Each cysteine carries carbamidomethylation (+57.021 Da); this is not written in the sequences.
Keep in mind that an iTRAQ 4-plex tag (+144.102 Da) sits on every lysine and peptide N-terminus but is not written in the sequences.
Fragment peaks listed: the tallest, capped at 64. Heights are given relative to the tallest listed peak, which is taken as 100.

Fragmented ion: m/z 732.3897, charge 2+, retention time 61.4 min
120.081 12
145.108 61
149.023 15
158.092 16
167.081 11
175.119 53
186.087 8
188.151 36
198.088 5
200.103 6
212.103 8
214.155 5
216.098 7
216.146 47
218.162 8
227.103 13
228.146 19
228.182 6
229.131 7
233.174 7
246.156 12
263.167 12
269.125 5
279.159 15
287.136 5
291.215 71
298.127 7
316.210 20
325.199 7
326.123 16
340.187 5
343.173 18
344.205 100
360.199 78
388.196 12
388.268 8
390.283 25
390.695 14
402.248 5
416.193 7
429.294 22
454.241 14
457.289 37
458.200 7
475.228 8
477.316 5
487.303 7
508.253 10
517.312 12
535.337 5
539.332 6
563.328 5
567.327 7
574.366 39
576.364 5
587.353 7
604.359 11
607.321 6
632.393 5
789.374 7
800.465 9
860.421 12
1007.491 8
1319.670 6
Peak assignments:
175.119  y1 +R
246.156  y2 +A
360.199  y3 +N
475.228  y4 +D
860.421  y8
1007.491  y9 +F
216.146  b1 +A
344.205  b2 +Q
457.289  b3 +I
604.359  b4 +F
158.092  y1-NH3
228.146  y2-H2O
229.131  y2-NH3
343.173  y3-NH3
458.200  y4-NH3
188.151  a1
316.210  a2
429.294  a3
576.364  a4
186.087  int. AN
198.088  int. NT-H2O
216.098  int. NT
269.125  int. ANT-H2O
287.136  int. ANT
120.081  Imm-F
145.108  cleaved tag
Sequences that fit:
#1 AQIFANTVDNAR (confidence 99%)
Chemical formula: C60[13C]3H102N19[15N]O20
Backbone bonds with an ion: 8 of 11
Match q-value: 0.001
Source protein: Keratin, type I cytoskeletal 18 (KRT18, P05783)
Position in protein: 138-149
Protein's organism: Homo sapiens
Order not shown by the fragments: A5-V8

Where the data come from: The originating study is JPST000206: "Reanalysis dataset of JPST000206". Species: Homo sapiens. Sample details: strain: HCT116; material: cells; extract: IMAC phosphopeptide enrichment; itraq mix: metastatic clone (116, 117) and non-metastatic parent clone (114, 115). The digest was prepared with trypsin. The instrument in this experiment was LTQ Orbitrap Velos.